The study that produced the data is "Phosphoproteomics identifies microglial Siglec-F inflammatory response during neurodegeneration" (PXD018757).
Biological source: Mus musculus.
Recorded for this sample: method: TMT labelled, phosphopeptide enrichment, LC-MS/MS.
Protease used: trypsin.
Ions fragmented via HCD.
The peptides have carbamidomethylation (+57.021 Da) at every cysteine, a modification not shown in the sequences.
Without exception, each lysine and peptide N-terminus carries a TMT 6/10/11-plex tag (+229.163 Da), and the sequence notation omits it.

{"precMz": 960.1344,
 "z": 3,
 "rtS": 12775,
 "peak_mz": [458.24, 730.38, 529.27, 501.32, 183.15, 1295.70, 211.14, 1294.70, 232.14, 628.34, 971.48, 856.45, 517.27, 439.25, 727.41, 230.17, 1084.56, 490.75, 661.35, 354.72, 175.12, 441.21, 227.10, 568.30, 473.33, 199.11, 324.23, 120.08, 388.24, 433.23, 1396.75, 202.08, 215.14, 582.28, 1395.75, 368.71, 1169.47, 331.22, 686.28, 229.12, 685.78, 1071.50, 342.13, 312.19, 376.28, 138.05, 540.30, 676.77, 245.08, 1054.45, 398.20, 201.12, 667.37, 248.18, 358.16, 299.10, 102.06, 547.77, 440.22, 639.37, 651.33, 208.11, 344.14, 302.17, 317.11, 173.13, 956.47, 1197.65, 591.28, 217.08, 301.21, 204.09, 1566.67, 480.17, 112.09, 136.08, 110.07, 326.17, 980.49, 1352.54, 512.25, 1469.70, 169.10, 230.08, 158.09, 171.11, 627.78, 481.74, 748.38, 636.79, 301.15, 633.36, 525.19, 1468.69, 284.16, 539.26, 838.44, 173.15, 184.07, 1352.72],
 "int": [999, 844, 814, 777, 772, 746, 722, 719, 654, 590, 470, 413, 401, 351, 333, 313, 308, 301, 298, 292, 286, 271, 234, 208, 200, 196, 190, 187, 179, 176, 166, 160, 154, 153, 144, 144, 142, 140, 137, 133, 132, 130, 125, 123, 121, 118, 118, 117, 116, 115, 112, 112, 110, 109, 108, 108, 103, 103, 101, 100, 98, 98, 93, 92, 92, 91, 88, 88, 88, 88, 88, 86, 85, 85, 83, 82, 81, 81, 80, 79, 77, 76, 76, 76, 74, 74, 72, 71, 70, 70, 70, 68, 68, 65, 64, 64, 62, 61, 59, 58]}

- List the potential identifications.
  TGLCS[Phospho]PEDNSLTPLLDEVVAPEGR (99%)

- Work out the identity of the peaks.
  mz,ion
102.06,imm(E)
112.09,imm(R-17)
158.09,y1-17
169.10,internal AP
171.11,internal GL
173.13,internal SL-28
175.12,y1
183.15,internal PL-28
184.07,internal NS-18
199.11,internal TP
201.12,internal SL
202.08,internal NS
211.14,internal PL
215.14,internal LT
217.08,internal ED-28
227.10,internal PE
229.12,internal LD
230.08,internal DN
230.17,tag ion
232.14,y2
245.08,internal ED
284.16,internal SLT-18
299.10,internal DNS-18
302.17,internal SLT
312.19,internal LTP
317.11,internal DNS
324.23,internal PLL
331.22,b1
342.13,internal PED
344.14,internal DEV
358.16,internal LDE
388.24,b2
439.25,internal PLLD
440.22,y4-18
441.21,y4-17
458.24,y4
473.33,a3
501.32,b3
512.25,y5-17
529.27,y5
568.30,internal PLLDE
628.34,y6
633.36,a4
661.35,b4
667.37,internal PLLDEV
727.41,y7
730.38,b5-98
838.44,y8-18
856.45,y8
956.47,b7-98
971.48,y9
1054.45,b7
1071.50,b8-98
1084.56,y10
1169.47,b8
1197.65,y11
1294.70,y12
1295.70,y12 iso1
1352.54,b10-18
1395.75,y13
1396.75,y13 iso1
1566.67,b12-18

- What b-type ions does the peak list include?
  b1, b2, b3, b4, b7 and b8.

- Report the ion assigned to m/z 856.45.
  The annotation at m/z 856.45 is y8, which stands for the last 8 residues (EVVAPEGR), charge 1+.

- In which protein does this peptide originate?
  Protein FAM171A2 (Fam171a2, A2A699), residues 735 to 758.

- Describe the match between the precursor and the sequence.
  m/z (calc) = 960.1296; error = +5.0 ppm.